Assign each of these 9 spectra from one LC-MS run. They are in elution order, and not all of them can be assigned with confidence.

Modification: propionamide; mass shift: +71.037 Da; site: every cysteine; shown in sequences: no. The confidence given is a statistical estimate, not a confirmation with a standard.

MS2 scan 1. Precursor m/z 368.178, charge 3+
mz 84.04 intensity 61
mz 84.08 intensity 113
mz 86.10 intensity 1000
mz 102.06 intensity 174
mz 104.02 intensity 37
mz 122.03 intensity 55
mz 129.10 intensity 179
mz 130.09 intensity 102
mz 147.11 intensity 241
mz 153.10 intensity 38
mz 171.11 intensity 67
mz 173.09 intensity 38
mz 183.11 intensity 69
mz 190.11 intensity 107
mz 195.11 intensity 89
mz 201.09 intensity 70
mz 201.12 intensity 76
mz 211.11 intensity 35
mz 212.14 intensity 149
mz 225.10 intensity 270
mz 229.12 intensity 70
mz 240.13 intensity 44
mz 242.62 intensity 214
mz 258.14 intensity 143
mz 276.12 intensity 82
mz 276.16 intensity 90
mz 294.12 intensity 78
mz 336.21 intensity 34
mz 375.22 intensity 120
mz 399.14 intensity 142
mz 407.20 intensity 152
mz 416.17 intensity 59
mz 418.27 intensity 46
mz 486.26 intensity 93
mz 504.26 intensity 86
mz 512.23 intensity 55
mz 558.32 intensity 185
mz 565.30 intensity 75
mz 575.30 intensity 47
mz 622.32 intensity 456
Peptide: no reliable match
Neutral mass: 1101.512 Da

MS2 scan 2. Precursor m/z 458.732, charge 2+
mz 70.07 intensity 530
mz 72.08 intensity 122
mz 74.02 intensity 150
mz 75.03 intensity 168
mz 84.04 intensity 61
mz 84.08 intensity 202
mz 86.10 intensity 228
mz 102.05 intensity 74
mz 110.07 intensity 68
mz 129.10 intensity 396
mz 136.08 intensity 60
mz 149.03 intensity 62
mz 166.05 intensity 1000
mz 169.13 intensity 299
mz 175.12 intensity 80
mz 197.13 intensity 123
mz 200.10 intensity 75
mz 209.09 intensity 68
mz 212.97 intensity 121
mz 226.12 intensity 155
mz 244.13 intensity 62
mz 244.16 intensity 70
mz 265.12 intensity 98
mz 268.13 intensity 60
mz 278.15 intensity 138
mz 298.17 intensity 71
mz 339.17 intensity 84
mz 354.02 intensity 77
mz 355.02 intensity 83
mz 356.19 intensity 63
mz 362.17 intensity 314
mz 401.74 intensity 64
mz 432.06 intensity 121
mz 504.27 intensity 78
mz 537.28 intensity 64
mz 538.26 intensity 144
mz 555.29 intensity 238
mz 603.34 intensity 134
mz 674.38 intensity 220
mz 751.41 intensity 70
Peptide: [Formyl]-KAQAQPVM[Oxidation], less likely, 35%
Neutral mass: 915.449 Da
Annotated peaks:
* 166.05 = y1
* 70.07 = P immonium
* 129.10 = a1
* 362.17 = y3
* 169.13 = PV-CO internal
* 555.29 = b5
* 84.08 = K-NH3 immonium
* 226.12 = QP internal
* 538.26 = b5-NH3
* 278.15 = b5++
* 197.13 = PV internal
* 72.08 = V immonium
* 265.12 = y2
* 339.17 = b3-NH3
* 200.10 = AQ internal
* 102.05 = y1-CH4SO
* 298.17 = y3-CH4SO
* 751.41 = b7
* 537.28 = b5-H2O
* 356.19 = b3
* 84.04 = Q-NH3 immonium

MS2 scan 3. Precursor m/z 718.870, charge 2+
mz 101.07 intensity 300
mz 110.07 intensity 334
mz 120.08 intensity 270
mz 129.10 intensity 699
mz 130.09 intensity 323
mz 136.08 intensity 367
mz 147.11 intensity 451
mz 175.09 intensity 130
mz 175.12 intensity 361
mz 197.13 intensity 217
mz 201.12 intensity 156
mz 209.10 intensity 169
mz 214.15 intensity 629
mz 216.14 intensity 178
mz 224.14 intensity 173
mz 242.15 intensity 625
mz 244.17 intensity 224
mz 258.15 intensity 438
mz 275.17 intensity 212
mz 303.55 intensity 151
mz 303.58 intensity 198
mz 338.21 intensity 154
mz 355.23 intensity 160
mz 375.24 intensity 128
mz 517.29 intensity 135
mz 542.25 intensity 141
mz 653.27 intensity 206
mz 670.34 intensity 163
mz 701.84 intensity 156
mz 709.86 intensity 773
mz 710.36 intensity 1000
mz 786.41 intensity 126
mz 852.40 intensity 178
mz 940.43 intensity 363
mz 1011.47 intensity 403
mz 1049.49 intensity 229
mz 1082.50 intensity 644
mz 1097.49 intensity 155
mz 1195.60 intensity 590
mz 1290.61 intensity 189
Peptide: QLIAAGNTEELQK + a sodium ion in place of a proton (+21.982 Da) (site open), highly likely, 90%
Source protein: PGM2 protein (PGM2, A6QQ11)
Neutral mass: 1435.725 Da
Annotated peaks:
* 710.36 = p-NH3++
* 709.86 = p-H2O++
* 129.10 = y1-H2O
* 1082.50 = y10
* 214.15 = a2
* 242.15 = b2
* 1195.60 = y11
* 147.11 = y1
* 258.15 = y2-NH3
* 1011.47 = y9
* 940.43 = y8
* 130.09 = y1-NH3
* 101.07 = a1
* 1049.49 = b10
* 275.17 = y2
* 1290.61 = b12
* 224.14 = b2-H2O
* 355.23 = b3
* 338.21 = b3-NH3
* 517.29 = y4

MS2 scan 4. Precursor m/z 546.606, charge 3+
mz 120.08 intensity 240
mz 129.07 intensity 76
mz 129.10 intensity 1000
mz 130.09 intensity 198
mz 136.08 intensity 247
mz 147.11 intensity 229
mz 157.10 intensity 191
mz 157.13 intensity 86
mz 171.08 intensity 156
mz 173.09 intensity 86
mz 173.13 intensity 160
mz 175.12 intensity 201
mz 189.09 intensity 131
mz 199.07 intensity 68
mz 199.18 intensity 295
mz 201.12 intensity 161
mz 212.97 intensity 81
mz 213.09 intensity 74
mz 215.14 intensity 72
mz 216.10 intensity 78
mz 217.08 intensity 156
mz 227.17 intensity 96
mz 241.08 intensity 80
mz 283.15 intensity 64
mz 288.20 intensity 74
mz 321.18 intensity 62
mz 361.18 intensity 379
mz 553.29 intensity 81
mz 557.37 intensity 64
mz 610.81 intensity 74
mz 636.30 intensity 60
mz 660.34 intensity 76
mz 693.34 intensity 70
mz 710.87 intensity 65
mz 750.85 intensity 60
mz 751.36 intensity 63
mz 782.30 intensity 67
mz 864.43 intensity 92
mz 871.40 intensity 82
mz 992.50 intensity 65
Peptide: TDTVDLSEKTDWVK with an M+1 precursor, highly likely, 90%
PTMs: none
Monoisotopic mass: 1635.7992 Da
Matched intensity: 38%
Source protein: Endoplasmic reticulum aminopeptidase 2 (ERAP2, A6QPT7)
Neutral mass: 1636.796 Da (M+1 peak)
Annotated peaks:
* 129.10 = y1-H2O
* 147.11 = y1
* 130.09 = y1-NH3
* 217.08 = b2
* 189.09 = a2
* 553.29 = y9++
* 660.34 = y11++
* 610.81 = y10++
* 199.07 = b2-H2O
* 710.87 = y12++
* 992.50 = y8

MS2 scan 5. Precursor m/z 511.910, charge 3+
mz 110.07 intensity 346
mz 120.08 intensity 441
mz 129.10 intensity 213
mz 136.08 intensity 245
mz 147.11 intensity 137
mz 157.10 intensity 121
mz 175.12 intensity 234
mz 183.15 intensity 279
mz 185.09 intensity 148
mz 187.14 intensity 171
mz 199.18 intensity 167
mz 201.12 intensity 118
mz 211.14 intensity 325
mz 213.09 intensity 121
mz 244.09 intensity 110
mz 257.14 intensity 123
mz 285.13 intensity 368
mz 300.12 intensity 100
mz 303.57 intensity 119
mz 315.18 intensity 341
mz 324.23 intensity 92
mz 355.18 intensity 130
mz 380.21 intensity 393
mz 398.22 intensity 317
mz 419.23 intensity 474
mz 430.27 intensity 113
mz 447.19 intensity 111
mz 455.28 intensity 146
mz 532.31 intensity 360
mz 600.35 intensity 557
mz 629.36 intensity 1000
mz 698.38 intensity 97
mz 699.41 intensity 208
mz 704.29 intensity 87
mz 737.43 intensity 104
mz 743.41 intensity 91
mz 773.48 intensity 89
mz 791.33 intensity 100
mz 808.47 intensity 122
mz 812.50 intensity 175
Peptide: SPDFTNENPLE[Methyl]TR, highly likely, 90%
PTMs: methylation on E11
Monoisotopic mass: 1532.7107 Da
Matched intensity: 40%
Source protein: Sodium/potassium-transporting ATPase subunit alpha-1 (ATP1A1, Q08DA1)
Neutral mass: 1532.708 Da
Annotated peaks:
* 629.36 = y5
* 419.23 = y3
* 120.08 = F immonium
* 532.31 = y4
* 315.18 = y5++
* 175.12 = y1
* 185.09 = b2
* 157.10 = a2
* 447.19 = b4
* 300.12 = b3
* 791.33 = b7
* 743.41 = y6
* 704.29 = PDFTNE internal

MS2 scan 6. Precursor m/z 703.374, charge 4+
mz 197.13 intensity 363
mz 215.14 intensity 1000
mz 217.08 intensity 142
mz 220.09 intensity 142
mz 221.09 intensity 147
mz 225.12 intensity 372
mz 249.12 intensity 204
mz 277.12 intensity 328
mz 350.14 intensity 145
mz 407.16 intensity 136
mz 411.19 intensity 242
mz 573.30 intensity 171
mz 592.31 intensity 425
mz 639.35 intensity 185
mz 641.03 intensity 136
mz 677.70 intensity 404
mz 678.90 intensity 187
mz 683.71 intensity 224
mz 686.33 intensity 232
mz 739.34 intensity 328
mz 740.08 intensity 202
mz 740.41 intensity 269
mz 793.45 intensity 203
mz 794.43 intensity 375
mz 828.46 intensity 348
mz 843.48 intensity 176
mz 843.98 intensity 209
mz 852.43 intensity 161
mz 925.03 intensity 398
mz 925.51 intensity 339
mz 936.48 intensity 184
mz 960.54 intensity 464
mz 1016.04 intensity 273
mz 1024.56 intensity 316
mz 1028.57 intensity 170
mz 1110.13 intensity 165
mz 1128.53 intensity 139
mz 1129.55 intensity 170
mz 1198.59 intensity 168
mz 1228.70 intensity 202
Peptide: unassigned
Neutral mass: 2809.467 Da

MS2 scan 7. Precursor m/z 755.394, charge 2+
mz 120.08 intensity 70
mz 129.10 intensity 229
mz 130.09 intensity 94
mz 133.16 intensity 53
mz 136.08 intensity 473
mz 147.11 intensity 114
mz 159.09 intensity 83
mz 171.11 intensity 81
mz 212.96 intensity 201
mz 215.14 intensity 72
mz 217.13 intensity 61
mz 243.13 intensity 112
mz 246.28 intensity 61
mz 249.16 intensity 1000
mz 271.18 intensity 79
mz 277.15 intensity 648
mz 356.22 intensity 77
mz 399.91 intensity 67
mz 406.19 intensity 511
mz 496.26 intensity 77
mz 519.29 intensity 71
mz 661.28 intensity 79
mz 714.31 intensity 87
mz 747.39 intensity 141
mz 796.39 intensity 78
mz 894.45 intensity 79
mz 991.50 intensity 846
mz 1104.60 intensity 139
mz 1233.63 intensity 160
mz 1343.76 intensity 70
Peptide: YIELPFGSE[Methyl]EALK, about even, 45%; else YIELPFGSEE[Methyl]ALK, about even, 40%
These differ only in where the modification sits.
Source protein: Cathepsin S (CTSS, P25326)
Neutral mass: 1508.773 Da
Annotated peaks, assuming the first:
* 249.16 = a2
* 991.50 = y9
* 277.15 = b2
* 406.19 = b3
* 136.08 = Y immonium
* 129.10 = y1-H2O
* 1233.63 = y11
* 1104.60 = y10
* 147.11 = y1
* 243.13 = IE internal
* 130.09 = y1-NH3
* 661.28 = PFGSE[Methyl]E internal
* 894.45 = y8
* 496.26 = y9++
* 215.14 = IE-CO internal
* 120.08 = F immonium

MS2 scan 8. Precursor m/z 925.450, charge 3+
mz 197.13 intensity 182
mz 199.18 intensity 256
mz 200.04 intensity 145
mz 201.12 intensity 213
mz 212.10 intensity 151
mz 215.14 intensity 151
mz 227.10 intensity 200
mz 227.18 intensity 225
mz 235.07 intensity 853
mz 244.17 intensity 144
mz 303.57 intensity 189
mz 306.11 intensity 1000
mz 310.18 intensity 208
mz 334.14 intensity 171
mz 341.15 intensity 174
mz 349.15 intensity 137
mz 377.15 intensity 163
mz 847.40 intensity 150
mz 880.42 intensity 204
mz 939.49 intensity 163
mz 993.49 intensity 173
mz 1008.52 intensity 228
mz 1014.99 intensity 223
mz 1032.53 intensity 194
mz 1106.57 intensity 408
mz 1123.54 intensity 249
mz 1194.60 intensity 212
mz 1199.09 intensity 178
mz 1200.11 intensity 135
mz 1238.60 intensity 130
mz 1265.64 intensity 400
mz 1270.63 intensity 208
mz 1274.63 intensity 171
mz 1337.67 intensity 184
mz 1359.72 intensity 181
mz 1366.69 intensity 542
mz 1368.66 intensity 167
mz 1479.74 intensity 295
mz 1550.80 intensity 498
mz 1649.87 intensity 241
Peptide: SM[Oxidation]AAGEFWDIVAITAADEKQELAYK with an M+1 precursor, almost certain, 99%
PTMs: oxidation on M2
Monoisotopic mass: 2772.3316 Da
Matched intensity: 60%
Source protein: Fucose-1-phosphate guanylyltransferase (FPGT, E1B9U5)
Neutral mass: 2773.328 Da (M+1 peak)
Annotated peaks:
* 306.11 = b3
* 235.07 = b2
* 1366.69 = y12
* 1550.80 = y14
* 1265.64 = y11
* 1479.74 = y13
* 1123.54 = y9
* 1649.87 = y15
* 1008.52 = y8
* 1194.60 = y10
* 310.18 = y2
* 1032.53 = y18++
* 197.13 = IT-H2O internal
* 1199.09 = y21++
* 334.14 = GEF internal
* 939.49 = y17++
* 377.15 = b4
* 215.14 = IT internal
* 349.15 = a4

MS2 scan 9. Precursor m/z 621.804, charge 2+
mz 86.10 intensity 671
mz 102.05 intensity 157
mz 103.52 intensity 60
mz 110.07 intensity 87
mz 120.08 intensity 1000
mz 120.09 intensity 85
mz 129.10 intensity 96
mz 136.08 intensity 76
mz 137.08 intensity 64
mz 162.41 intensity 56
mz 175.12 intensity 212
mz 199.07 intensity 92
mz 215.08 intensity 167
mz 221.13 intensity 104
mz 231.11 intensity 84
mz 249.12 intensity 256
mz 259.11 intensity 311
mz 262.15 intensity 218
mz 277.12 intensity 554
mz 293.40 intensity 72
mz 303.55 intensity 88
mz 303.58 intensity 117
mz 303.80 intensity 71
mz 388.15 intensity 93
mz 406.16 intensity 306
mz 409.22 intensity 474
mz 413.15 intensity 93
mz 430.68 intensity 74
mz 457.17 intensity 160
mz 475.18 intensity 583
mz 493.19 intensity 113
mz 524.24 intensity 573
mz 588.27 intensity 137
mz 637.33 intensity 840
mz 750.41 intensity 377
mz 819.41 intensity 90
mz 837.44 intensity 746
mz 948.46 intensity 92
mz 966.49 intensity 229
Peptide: [Formyl]-TFESLLDFSR, highly likely, 90%
PTMs: formylation on the N-terminus
Monoisotopic mass: 1241.5928 Da
Matched intensity: 81%
Neutral mass: 1241.593 Da
Annotated peaks:
* 120.08 = F immonium
* 637.33 = y5
* 837.44 = y7
* 86.10 = L/I immonium
* 475.18 = b4-H2O
* 524.24 = y4
* 277.12 = b2
* 409.22 = y3
* 750.41 = y6
* 259.11 = b2-H2O
* 406.16 = b3
* 249.12 = a2
* 966.49 = y8
* 262.15 = y2
* 175.12 = y1
* 102.05 = a1
* 588.27 = b5-H2O
* 493.19 = b4
* 388.15 = b3-H2O

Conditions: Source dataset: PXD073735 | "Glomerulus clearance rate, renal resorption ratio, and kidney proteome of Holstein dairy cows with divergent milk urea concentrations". Organism(s): Bos taurus. Recorded for this sample: strain: German Holstein; material: kidney cortex and medulla; medium: total mixed ration, 15% crude protein. Digestion was done with trypsin. Spectra were acquired on Q Exactive HF.